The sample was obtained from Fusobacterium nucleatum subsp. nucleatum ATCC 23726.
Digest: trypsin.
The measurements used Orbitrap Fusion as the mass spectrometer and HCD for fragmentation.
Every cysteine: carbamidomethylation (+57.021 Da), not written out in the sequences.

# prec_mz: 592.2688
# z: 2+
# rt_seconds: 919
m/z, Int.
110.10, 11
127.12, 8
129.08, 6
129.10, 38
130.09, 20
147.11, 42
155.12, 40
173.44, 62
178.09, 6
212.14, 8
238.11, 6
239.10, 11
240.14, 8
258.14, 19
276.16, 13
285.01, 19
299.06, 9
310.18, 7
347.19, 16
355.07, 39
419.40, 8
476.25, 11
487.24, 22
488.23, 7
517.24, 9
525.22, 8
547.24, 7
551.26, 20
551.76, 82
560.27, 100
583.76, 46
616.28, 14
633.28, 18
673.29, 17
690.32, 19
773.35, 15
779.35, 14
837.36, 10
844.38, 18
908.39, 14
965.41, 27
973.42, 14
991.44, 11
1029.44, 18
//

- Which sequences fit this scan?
  [+26.0157]-KGEYEGM[+15.9949]AEK
Confidence in the match: fairly confident

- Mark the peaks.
  127.12 (a1); 129.10 (y1-H2O); 130.09 (y1-NH3); 147.11 (y1); 155.12 (b1); 212.14 (b2); 258.14 (y2-H2O); 276.16 (y2); 347.19 (y3); 560.27 (parent-CH4SO^2); 583.76 (parent-NH3^2); 633.28 (b5); 673.29 (b6-NH3); 690.32 (b6); 773.35 (b7-CH4SO); 779.35 (y7-CH4SO); 844.38 (b8-CH4SO); 908.39 (b8); 973.42 (b9-CH4SO); 1029.44 (y9)

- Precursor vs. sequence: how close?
  theoretical_mz=592.2686; error=+0.3 ppm.

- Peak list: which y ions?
  y1, y2, y3 and y9.

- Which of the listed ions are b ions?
  b1, b2, b5, b6 and b8.

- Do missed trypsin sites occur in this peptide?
  missed=1; after K1.